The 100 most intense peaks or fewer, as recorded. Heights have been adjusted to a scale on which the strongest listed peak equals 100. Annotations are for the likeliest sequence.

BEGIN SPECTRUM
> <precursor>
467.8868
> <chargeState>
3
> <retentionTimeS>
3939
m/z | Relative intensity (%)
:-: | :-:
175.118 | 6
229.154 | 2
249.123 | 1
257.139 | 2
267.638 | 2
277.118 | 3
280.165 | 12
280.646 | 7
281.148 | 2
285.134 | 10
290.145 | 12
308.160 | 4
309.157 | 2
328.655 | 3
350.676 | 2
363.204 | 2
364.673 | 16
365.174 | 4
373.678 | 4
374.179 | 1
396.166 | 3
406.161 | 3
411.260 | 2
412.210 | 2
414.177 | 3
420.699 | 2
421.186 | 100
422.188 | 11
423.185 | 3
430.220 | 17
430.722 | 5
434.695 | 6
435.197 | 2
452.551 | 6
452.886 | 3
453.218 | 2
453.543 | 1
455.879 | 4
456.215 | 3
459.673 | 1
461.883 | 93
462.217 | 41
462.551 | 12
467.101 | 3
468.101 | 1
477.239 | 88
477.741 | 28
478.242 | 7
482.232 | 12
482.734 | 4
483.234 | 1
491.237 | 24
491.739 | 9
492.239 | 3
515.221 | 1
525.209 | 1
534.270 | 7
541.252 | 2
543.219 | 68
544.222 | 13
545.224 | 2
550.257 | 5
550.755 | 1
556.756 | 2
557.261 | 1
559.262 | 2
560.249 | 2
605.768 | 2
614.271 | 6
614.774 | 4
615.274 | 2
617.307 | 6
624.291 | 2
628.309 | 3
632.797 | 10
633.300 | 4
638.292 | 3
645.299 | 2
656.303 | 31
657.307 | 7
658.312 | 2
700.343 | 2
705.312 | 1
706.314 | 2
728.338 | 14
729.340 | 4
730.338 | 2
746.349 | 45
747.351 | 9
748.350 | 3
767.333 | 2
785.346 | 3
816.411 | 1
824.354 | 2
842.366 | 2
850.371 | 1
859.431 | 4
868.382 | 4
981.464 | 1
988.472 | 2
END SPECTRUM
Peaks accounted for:
175.12	y1+
290.15	y2+
421.19	y3+
534.27	y4+
267.64	y4++
617.31	y5+
309.16	y5++
746.35	y6+
373.68	y6++
859.43	y7+
430.22	y7++
988.47	y8+
559.26	y9++
632.80	y10++
285.13	b2+
414.18	b3+
543.22	b4+
656.30	b5+
328.66	b5++
785.35	b6+
868.38	b7+
434.70	b7++
981.46	b8+
491.24	b8++
556.76	b9++
614.27	b10++
728.34	y6-H2O+
364.67	y6-H2O++
550.26	y9-H2O++
396.17	b3-H2O+
525.21	b4-H2O+
638.29	b5-H2O+
767.33	b6-H2O+
850.37	b7-H2O+
482.23	b8-H2O++
257.14	a2+
515.22	a4+
628.31	a5+
461.88	p-H2O+++
249.12	FE-CO internal
277.12	FE internal
406.16	FEE internal
365.17	y6-H2O++ 13C
374.18	y6++ 13C
422.19	y3+ 13C
430.72	y7++ 13C
435.20	b7++ 13C
462.22	p-H2O+++ 13C
462.55	p-H2O+++ 13C2
482.73	b8-H2O++ 13C
483.23	b8-H2O++ 13C2
491.74	b8++ 13C
492.24	b8++ 13C2
544.22	b4+ 13C
545.22	b4+ 13C2
550.76	y9-H2O++ 13C
557.26	b9++ 13C
614.77	b10++ 13C
615.27	b10++ 13C2
633.30	y10++ 13C
657.31	b5+ 13C
658.31	b5+ 13C2
729.34	y6-H2O+ 13C
730.34	y6-H2O+ 13C2
747.35	y6+ 13C
748.35	y6+ 13C2
Top candidate: HFEELET[Dehydrated]IMDR, 0.90
PTMs: dehydration on T7
Calculated mass: 1400.6395 Da
Precursor mass error: -0.6 ppm
Explained intensity: 77%
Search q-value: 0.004
Observed mass: 1400.639 Da
Order taken from the database: none

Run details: Taxonomy: Mus musculus. Recorded for this sample: strain: mouse embryonic stem cells; material: nuclear extract; treatment: DSSO cross-linking; extract: anti-ARID1A immunoprecipitation, high-pH reversed-phase fractionated. The digestion used trypsin. The measurements used Orbitrap Fusion Lumos as the mass spectrometer and CID for fragmentation.